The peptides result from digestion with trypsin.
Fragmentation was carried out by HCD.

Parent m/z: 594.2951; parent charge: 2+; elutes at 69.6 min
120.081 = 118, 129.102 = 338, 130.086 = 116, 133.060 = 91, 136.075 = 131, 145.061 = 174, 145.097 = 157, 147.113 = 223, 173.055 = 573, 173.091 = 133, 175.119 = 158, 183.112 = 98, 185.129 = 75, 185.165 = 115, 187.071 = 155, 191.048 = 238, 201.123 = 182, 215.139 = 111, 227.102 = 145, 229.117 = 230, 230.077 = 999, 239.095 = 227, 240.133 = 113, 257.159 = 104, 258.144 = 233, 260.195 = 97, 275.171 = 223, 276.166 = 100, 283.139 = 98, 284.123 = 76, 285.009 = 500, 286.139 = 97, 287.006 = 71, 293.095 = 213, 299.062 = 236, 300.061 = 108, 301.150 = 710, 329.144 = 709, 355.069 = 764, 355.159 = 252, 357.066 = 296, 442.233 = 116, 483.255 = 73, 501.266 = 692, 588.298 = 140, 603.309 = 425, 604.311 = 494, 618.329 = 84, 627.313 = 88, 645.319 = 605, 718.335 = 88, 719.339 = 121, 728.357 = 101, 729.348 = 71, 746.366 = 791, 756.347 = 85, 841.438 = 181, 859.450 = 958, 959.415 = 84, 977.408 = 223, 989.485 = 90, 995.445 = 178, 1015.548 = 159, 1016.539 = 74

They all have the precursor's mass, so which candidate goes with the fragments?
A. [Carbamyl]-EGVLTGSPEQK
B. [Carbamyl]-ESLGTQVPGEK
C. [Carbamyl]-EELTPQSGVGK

Answer: A ([Carbamyl]-EGVLTGSPEQK). Matching the b and y ions to the spectrum gives 12 for A, 3 for B and 3 for C.

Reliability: 0.99
Fragment assignments: 129.102 y1-H2O, 130.086 y1-NH3, 145.061 a1, 147.113 y1, 173.055 b1, 215.139 int LT, 227.102 int PE, 230.077 b2, 257.159 y2-H2O, 258.144 y2-NH3, 275.171 y2, 286.139 y5-NH3^2, 301.150 a3, 329.144 b3, 355.159 int PEQ, 442.233 b4, 483.255 y4-H2O, 501.266 y4, 588.298 y5, 627.313 y6-H2O, 645.319 y6, 728.357 y7-H2O, 746.366 y7, 841.438 y8-H2O, 859.450 y8, 1015.548 y10